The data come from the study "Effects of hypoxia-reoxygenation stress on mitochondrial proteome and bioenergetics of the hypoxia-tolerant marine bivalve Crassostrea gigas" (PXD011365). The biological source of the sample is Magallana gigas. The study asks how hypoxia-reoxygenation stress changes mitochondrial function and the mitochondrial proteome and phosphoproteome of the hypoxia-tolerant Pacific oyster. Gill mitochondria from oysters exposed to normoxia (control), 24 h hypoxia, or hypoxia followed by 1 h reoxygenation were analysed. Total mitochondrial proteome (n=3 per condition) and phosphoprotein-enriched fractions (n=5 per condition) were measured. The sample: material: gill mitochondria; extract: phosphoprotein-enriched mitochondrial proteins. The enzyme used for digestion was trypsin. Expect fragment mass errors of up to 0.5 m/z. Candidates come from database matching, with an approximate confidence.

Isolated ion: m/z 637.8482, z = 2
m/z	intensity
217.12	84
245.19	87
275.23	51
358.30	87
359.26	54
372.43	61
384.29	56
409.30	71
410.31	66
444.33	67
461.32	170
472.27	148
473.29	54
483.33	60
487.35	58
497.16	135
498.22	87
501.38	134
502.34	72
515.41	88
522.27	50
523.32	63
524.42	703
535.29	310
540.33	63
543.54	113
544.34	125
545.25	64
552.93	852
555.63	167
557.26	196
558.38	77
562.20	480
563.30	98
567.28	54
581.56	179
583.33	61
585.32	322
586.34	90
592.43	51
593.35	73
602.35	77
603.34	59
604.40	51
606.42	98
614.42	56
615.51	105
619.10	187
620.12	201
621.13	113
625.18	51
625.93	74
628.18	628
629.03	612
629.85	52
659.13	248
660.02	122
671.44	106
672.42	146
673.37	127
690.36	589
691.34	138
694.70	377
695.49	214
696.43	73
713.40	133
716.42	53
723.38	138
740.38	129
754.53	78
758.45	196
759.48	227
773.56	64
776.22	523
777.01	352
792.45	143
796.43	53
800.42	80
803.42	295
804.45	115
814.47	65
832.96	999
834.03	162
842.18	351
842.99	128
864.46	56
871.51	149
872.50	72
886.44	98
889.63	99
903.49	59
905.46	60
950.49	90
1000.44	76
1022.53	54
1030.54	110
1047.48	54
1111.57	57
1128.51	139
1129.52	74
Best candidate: LGGPFLQTWQK - near certain
PTMs: none
Precursor error: -0.0 ppm
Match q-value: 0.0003
Residues the ladder does not order: none
Annotated peaks:
- y2, 275.23
- y3, 461.32
- y4, 562.20
- y5, 690.36
- y6, 803.42
- y7, 950.49
- y8, 1047.48
- y8++, 524.42
- y9++, 552.93
- y10++, 581.56
- b5, 472.27
- b6, 585.32
- b7, 713.40
- b8, 814.47
- b9, 1000.44
- b10, 1128.51
- y8-NH3, 1030.54
- b6-H2O, 567.28
- b8-H2O, 796.43
- b10-NH3, 1111.57
- b5 13C, 473.29
- y4 13C, 563.30
- b6 13C, 586.34
- y5 13C, 691.34
- y6 13C, 804.45
- b10 13C, 1129.52